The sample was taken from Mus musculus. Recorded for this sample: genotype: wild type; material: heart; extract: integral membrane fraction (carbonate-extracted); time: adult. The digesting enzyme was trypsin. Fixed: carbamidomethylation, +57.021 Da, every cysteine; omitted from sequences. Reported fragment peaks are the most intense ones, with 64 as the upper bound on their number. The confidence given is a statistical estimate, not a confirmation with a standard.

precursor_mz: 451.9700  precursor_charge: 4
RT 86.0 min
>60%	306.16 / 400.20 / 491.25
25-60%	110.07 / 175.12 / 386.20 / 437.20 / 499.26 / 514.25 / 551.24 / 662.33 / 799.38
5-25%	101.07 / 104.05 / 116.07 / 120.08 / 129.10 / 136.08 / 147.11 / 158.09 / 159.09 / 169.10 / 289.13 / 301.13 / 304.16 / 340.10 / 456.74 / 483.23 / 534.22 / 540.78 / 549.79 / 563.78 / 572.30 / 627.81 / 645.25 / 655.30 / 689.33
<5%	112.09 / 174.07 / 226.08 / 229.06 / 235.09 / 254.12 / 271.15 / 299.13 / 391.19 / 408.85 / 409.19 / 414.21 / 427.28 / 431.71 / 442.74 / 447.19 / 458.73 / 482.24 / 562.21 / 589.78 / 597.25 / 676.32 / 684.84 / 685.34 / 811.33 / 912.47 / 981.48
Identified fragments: 175.12 (y1), 306.16 (y2), 437.20 (y3), 551.24 (y4), 271.15 (b2), 499.26 (b4), 662.33 (b5), 799.38 (b6), 400.20 (b6++), 912.47 (b7), 456.74 (b7++), 514.25 (b8++), 563.78 (b9++), 627.81 (b10++), 684.84 (b11++), 158.09 (y1-NH3), 289.13 (y2-NH3), 534.22 (y4-NH3), 254.12 (b2-NH3), 482.24 (b4-NH3), 391.19 (b6-H2O++), 676.32 (b11-NH3++), 301.13 (int. YH), 414.21 (int. YHI), 101.07 (imm(Q)), 104.05 (imm(M)), 110.07 (imm(H)), 112.09 (imm(R-NH3)), 136.08 (imm(Y)), 685.34 (b11++ iso1)
Leading candidate: NRLDYHIS[Formyl]VQNMMR
Match probability: 0.90
Precursor mass error: +0.0 ppm; Explained intensity: 62%; From protein: ATP synthase peripheral stalk subunit b, mitochondrial (Atp5pb, Q9CQQ7); Species: Mus musculus; Measured neutral mass: 1803.851 Da; Residues the ladder does not order: N1-R2, L3-D4